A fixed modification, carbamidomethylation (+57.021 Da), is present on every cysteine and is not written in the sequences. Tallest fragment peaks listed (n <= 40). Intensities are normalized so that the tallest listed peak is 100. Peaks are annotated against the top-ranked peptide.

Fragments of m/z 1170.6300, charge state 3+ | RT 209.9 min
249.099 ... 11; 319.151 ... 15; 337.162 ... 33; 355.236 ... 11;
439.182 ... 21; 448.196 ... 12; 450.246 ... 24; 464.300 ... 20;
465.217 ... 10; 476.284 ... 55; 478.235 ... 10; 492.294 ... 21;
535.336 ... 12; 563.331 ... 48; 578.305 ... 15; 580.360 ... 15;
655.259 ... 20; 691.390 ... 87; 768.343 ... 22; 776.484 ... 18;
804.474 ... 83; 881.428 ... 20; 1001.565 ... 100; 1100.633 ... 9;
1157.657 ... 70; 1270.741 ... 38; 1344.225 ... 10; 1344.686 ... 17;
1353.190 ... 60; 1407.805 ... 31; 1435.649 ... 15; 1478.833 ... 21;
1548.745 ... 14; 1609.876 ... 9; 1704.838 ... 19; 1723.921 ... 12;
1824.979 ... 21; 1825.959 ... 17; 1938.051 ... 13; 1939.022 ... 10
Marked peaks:
476.284,y4
1001.565,y9
1100.633,y10
1157.657,y11
1270.741,y12
1407.805,y13
1478.833,y14
1609.876,y15
1723.921,y16
1824.979,y17
1938.051,y18
1353.190,y25^2
355.236,b3
492.294,b4
563.331,b5
691.390,b6
804.474,b7
1344.686,y25-NH3^2
464.300,a4
535.336,a5
776.484,a7
337.162,int QHA
439.182,int PPED
450.246,int IQHA
655.259,int PPEDSE
Best match: LIQHAQIPPEDSEIITNMAHLGVPIVTDSTLR via the M+1 peak
Confidence in the match: probable, 90%
Formula: C154H254N42O49S | Species: Felis catus | Neutral mass: 3508.868 Da (M+1 peak) | Order not fixed by the main ion series: L1-Q3, P8-I14, P24-D28, S29-R32

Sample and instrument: The biological material was derived from Felis catus. Sample conditions: material: brain tissue; health: healthy. Proteins were digested with trypsin. Fragmentation by HCD; spectra measured on Q Exactive HF.